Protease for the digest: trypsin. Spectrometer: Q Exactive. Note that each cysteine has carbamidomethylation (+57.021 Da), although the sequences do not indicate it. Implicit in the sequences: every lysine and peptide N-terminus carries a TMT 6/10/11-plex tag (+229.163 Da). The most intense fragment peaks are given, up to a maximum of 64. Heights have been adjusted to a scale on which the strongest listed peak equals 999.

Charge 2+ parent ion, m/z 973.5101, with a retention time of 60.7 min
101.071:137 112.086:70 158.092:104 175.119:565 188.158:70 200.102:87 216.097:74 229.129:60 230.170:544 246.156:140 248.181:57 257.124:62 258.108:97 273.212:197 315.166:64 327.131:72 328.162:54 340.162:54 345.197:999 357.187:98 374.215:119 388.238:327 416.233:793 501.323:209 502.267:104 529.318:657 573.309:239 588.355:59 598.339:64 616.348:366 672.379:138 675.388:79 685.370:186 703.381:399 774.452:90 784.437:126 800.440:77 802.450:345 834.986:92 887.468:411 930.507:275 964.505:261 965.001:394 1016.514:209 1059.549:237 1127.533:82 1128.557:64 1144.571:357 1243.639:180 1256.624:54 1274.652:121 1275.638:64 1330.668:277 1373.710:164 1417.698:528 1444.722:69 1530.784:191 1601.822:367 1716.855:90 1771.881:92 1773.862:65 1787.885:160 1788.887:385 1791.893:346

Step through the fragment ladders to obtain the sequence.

Neutral mass 1945.006 Da (precursor m/z 973.5101, 2+).

Start at 19.018 (water plus a proton) and follow the y series from the C-terminus:
y1 175.119: +156.101 = R
y2 246.156: +71.037 = A
y3 374.215: +128.059 = Q
y4 502.267: +128.052 = Q
y5 573.309: +71.042 = A
y6 672.379: +99.070 = V
y7 800.440: +128.061 = Q
y8 887.468: +87.028 = S
y9 1016.514: +129.046 = E
y10 1144.571: +128.057 = Q
y11 1243.639: +99.068 = V
y12 1330.668: +87.029 = S
y13 1417.698: +87.030 = S
y14 1530.784: +113.086 = L/I
y15 1601.822: +71.038 = A
Step from the final y ion to the whole peptide (MH+): 344.19 = D with the terminal +229.16

For the b series, read from the N-terminus and start from a proton (1.007):
b1 345.197: +344.190 = D with the terminal +229.16
b2 416.233: +71.036 = A
b3 529.318: +113.085 = L/I
b4 616.348: +87.030 = S
b5 703.381: +87.033 = S
b6 802.450: +99.069 = V
b7 930.507: +128.057 = Q
b8 1059.549: +129.042 = E
b ion 1373.710: +314.161 = a stretch of undetermined residues

The matched sequence, DALSSVQESQVAQQAR, has a theoretical mass of 1945.007 Da. Telling L from I takes more than these masses.

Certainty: firm
Assignments: immonium Q 101.071, immonium R-NH3 112.086, y(1)-NH3+ 158.092, y(1)+ 175.119, internal AQ 200.102, internal SQ 216.097, y(2)-NH3+ 229.129, cleaved tag 230.170, y(2)+ 246.156, internal QQ 257.124, internal QE 258.108, internal SVQ 315.166, internal AQQ 328.162, b(1)+ 345.197, y(3)-NH3+ 357.187, y(3)+ 374.215, a(2)+ 388.238, b(2)+ 416.233, a(3)+ 501.323, y(4)+ 502.267, b(3)+ 529.318, y(5)+ 573.309, a(4)+ 588.355, b(4)-H2O+ 598.339, b(4)+ 616.348, y(6)+ 672.379, a(5)+ 675.388, b(5)-H2O+ 685.370, b(5)+ 703.381, a(6)+ 774.452, b(6)-H2O+ 784.437, y(7)+ 800.440, b(6)+ 802.450, y(8)+ 887.468, b(7)+ 930.507, parent-H2O++ 964.505, parent-NH3++ 965.001, y(9)+ 1016.514, b(8)+ 1059.549, y(10)-NH3+ 1127.533, y(10)+ 1144.571, y(11)+ 1243.639, b(10)-H2O+ 1256.624, y(12)+ 1330.668, b(11)+ 1373.710, y(13)+ 1417.698, y(14)+ 1530.784, y(15)+ 1601.822